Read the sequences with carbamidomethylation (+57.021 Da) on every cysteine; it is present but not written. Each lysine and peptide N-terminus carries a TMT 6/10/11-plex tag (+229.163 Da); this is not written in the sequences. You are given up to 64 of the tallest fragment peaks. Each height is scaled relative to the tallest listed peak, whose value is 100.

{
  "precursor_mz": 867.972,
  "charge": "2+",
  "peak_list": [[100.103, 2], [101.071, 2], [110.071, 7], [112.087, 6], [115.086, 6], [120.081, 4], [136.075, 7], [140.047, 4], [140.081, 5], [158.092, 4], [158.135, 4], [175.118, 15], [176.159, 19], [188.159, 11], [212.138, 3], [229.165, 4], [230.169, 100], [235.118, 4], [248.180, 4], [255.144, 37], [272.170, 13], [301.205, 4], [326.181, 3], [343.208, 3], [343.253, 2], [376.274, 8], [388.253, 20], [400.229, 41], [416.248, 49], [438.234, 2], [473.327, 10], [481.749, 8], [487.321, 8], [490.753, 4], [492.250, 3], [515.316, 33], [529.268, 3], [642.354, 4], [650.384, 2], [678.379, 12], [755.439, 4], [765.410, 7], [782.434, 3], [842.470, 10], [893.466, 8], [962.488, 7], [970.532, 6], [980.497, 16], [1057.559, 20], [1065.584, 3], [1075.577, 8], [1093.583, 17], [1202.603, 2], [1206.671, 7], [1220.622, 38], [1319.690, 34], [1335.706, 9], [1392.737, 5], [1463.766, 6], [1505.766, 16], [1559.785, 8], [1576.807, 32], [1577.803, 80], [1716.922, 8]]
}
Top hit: WVYSQSLIEGAPR
ID confidence: confident, 99%
Mods: only the fixed ones | Explained intensity: 68% | Cleavages seen: 12 of 12 | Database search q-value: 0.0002 | Protein's organism: Nematostella vectensis | Observed mass: 1733.929 Da | Residues whose order the peaks leave open: none
Peak assignments: y1 (175.118), y2 (272.170), y3 (343.208), y4 (400.229), y5 (529.268), y6 (642.354), y7 (755.439), y8 (842.470), y9 (970.532), y10 (1057.559), y11 (1220.622), y12 (1319.690), b1 (416.248), b2 (515.316), b3 (678.379), b4 (765.410), b5 (893.466), b6 (980.497), b7 (1093.583), b8 (1206.671), b9 (1335.706), b10 (1392.737), b11 (1463.766), y1-NH3 (158.092), y2-NH3 (255.144), y3-NH3 (326.181), y11-H2O (1202.603), b6-H2O (962.488), b7-H2O (1075.577), a1 (388.253), a2 (487.321), a3 (650.384), a7 (1065.584), Imm-Q (101.071), Imm-R-NH3 (112.087), Imm-Y (136.075), intact tag (230.169)

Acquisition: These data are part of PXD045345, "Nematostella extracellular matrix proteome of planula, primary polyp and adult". This one is from Nematostella vectensis. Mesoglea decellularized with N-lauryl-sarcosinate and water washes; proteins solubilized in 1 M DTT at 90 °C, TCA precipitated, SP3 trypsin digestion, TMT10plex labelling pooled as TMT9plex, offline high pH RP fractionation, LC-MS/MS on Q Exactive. The sample: material: decellularized mesoglea (extracellular matrix). The enzyme used for digestion was trypsin. The instrument in this experiment was Q Exactive.